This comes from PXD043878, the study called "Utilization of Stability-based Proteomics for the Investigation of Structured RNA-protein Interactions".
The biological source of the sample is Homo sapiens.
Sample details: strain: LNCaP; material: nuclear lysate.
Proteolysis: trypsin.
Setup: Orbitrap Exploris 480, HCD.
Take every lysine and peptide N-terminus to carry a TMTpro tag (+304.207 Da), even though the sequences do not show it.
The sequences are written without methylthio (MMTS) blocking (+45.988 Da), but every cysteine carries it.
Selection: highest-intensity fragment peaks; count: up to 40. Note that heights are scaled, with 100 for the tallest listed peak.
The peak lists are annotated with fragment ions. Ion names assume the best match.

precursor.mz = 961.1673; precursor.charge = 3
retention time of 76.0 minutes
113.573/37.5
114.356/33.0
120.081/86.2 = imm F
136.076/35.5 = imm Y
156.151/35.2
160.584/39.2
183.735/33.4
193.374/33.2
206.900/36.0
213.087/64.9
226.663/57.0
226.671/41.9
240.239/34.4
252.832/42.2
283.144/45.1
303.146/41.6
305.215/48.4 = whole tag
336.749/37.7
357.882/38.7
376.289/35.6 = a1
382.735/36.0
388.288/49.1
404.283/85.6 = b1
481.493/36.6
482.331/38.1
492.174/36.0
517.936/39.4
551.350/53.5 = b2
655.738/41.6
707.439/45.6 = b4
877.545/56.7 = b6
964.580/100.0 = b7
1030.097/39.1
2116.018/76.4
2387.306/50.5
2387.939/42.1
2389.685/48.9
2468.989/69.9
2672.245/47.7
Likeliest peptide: VFVGGLSPDTSEEQIKEYFGA (0.90)
Mods: only the fixed ones | Chemical formula: C119[13C]14H203N25[15N]4O41 | Theoretical neutral mass: 2880.5042 Da | Error: -8.4 ppm | Share of listed intensity explained: 30% | Bond coverage: 5 of 20 | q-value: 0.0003 | Protein: Heterogeneous nuclear ribonucleoprotein D-like (HNRNPDL, O14979) | Species: Homo sapiens | Residues whose order the peaks leave open: V3-G4, G5-L6, P8-A21